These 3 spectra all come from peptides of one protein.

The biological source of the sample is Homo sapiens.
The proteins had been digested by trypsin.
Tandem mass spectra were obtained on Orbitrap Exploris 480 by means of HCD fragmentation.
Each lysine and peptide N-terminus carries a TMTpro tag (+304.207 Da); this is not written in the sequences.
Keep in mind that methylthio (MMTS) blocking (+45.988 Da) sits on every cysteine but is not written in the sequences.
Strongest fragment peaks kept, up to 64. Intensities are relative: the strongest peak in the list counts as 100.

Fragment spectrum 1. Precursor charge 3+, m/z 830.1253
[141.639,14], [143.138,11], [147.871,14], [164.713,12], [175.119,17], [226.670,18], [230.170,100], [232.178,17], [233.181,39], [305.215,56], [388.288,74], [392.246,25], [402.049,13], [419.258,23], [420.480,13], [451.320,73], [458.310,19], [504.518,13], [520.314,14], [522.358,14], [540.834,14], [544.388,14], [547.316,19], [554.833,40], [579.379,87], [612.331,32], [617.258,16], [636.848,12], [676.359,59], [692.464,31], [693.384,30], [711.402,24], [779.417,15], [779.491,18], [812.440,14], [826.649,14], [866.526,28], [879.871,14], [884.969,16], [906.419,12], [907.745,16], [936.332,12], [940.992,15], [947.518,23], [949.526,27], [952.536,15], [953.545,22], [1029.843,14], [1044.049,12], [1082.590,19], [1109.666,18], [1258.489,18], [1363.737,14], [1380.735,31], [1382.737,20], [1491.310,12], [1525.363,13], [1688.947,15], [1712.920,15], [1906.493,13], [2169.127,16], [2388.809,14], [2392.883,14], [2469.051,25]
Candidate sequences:
  NQEKPSNSESSLGAK - secure
Annotation: 305.215 is intact tag, 419.258 is b1, 451.320 is y1, 522.358 is y2, 547.316 is b2, 554.833 is b4(2+), 579.379 is y3, 676.359 is b3, 692.464 is y4, 779.491 is y5, 866.526 is y6, 1380.735 is y11

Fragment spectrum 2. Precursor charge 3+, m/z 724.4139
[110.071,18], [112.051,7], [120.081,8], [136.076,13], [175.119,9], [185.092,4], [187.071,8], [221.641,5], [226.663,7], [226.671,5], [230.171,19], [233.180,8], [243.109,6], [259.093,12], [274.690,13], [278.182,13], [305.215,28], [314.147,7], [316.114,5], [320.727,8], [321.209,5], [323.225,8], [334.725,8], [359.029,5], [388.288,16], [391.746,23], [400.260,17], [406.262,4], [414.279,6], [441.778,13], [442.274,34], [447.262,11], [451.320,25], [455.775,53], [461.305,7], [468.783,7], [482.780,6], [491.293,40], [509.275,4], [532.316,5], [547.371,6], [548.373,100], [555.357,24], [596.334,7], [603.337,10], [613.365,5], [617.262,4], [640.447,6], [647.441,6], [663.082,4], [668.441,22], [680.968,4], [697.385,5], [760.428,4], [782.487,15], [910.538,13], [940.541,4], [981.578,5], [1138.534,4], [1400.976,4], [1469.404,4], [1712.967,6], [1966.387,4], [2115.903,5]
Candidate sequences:
  HLLNQAVGEEEVPK - secure
Annotation: 110.071 is imm. H, 187.071 is int. GE, 221.641 is b1(2+), 243.109 is int. NQ, 259.093 is int. EE, 274.690 is y2(2+), 278.182 is b2(2+), 305.215 is intact tag, 314.147 is int. NQA, 316.114 is int. GEE, 334.725 is b3(2+), 391.746 is b4(2+), 414.279 is a1, 442.274 is b1, 447.262 is b5-NH3(2+), 451.320 is y1, 455.775 is b5(2+), 482.780 is b6-NH3(2+), 491.293 is b6(2+), 509.275 is y6-NH3(2+), 532.316 is b7-NH3(2+), 548.373 is y2, 555.357 is b2, 640.447 is a3, 647.441 is y3, 668.441 is b3, 782.487 is b4, 910.538 is b5, 981.578 is b6

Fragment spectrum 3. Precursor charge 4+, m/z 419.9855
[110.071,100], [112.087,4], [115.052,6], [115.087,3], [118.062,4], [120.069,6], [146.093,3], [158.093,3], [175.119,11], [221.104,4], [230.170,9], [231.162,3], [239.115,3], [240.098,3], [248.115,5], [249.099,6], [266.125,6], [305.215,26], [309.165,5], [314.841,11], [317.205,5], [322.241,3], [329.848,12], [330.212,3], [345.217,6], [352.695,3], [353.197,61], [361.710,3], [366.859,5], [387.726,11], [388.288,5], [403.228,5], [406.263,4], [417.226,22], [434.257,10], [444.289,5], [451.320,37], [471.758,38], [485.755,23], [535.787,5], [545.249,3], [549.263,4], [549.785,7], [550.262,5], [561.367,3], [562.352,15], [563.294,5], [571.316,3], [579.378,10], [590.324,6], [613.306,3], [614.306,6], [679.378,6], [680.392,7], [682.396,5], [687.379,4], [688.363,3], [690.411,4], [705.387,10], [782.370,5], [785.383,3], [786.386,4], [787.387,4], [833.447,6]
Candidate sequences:
  REDQHQQK - secure
Annotation: 110.071 is imm. H, 112.087 is imm. R-NH3, 231.162 is b1(2+), 266.125 is int. QH, 305.215 is intact tag, 353.197 is b3(2+), 366.859 is b6(3+), 417.226 is b4(2+), 451.320 is y1, 485.755 is b5(2+), 535.787 is y6-NH3(2+), 549.785 is b6(2+), 561.367 is y2-H2O, 562.352 is y2-NH3, 579.378 is y2, 687.379 is b3-H2O, 688.363 is b3-NH3, 690.411 is y3-NH3, 705.387 is b3, 833.447 is b4

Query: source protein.
Nuclear speckle splicing regulatory protein 1 (NSRP1, Q9H0G5).

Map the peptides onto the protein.
HLLNQAVGEEEVPK (186-199), REDQHQQK (316-323), NQEKPSNSESSLGAK (485-499).

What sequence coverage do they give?
37/558 residues (7%).